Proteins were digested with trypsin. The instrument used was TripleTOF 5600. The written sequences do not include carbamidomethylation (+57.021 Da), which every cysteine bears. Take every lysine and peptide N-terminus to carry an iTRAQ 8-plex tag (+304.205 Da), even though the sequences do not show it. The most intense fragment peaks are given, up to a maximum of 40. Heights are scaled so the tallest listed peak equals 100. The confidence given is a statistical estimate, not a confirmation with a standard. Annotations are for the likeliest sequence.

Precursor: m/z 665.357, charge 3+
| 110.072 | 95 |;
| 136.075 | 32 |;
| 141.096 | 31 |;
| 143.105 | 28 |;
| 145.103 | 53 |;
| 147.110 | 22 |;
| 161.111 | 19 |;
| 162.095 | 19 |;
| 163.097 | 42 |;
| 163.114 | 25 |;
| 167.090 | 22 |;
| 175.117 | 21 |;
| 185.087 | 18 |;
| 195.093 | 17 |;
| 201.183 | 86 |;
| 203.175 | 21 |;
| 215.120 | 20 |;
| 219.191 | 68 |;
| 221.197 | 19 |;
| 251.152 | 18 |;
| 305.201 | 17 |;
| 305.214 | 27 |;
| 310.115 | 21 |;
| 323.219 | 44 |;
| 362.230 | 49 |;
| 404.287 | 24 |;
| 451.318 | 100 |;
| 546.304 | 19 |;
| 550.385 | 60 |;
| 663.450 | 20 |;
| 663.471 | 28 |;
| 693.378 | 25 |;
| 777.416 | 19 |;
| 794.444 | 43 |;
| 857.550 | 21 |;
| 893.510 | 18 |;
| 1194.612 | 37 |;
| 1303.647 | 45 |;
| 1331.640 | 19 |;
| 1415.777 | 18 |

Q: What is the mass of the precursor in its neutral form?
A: In daltons, 1993.049, from (m/z − 1.00728) × 3.

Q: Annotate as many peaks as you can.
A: 451.318: y1 | 550.385: y2 | 663.471: y3 | 857.550: y5 | 362.230: b1 | 546.304: b3 | 693.378: b4 | 794.444: b5 | 893.510: b6 | 1194.612: b9 | 1331.640: b10 | 1303.647: a10 | 310.115: int. DGH | 110.072: imm(H) | 305.214: intact tag

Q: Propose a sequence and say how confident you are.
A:
1. GPSFTVEDGHLVK: 99%

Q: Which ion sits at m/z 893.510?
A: The m/z 893.510 peak is b6, meaning the first 6 residues (GPSFTV), charge 1+.

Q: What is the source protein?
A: Amine oxidase (Ahy_B08g090339, A0A444Y056), residues 307 to 319 (shared; other genes: 1).

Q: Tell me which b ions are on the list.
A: b1, b3, b4, b5, b6, b9 and b10.